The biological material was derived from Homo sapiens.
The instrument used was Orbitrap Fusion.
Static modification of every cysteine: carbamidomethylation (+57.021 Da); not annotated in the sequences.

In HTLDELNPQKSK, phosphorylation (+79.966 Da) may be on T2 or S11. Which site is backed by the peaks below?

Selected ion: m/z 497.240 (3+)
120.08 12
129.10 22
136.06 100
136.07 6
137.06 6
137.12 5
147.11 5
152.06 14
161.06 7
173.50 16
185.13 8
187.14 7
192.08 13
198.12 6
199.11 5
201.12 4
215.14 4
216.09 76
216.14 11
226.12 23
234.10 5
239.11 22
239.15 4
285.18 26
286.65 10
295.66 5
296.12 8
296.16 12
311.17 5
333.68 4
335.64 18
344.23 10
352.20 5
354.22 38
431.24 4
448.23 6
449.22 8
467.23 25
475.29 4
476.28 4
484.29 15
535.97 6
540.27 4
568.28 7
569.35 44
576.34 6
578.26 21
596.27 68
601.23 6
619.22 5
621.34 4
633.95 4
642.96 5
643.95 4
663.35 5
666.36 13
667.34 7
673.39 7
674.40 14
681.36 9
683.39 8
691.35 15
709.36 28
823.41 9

The site turns out to be S11: HTLDELNPQKS[Phospho]K. With the modification on S11 there is a fit to b4 at 467.23, b5 at 596.27 and b6 at 709.36; with it on T2 there is not.

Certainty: almost certain, 99%
Peak annotations: 596.27 (b5), 569.35 (y5-H3PO4), 354.22 (internal PQK), 709.36 (b6), 285.18 (y5-H3PO4++), 467.23 (b4), 129.10 (y1-H2O), 239.11 (b2), 578.26 (b5-H2O), 691.35 (b6-H2O), 216.14 (y2-H3PO4), 344.23 (y3-H3PO4), 823.41 (b7), 681.36 (a6), 449.22 (b4-H2O), 683.39 (y6-H3PO4), 568.28 (a5), 667.34 (y5), 147.11 (y1), 352.20 (b3)